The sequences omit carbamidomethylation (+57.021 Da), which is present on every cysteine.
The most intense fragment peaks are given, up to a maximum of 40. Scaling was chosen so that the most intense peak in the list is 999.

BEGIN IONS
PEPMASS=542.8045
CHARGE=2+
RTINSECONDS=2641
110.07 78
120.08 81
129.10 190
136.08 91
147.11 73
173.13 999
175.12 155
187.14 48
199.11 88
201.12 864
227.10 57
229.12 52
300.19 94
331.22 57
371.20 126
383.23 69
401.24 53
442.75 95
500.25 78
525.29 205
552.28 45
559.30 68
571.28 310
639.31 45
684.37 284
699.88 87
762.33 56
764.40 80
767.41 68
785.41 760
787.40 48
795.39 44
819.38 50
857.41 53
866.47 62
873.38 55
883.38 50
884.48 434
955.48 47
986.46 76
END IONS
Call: SLVTIAEHSK
ID confidence: 99%
Modified residues: none
Chemical formula: C47H81N13O16
Matched intensity: 74%
Backbone bonds with an ion: 7 of 9
Observed mass: 1083.594 Da
Fragment annotation: y1+ (147.11) | y3+ (371.20) | y4+ (500.25) | y5+ (571.28) | y6+ (684.37) | y7+ (785.41) | y8+ (884.48) | y8++ (442.75) | b2+ (201.12) | b3+ (300.19) | b4+ (401.24) | y1-H2O+ (129.10) | y7-H2O+ (767.41) | y8-H2O+ (866.47) | b4-H2O+ (383.23) | a2+ (173.13) | imm(H) (110.07)

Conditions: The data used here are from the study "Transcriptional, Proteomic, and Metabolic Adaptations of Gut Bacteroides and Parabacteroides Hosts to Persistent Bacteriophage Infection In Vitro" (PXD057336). The digest was prepared with trypsin. Run on Orbitrap Exploris 480, fragmented with HCD.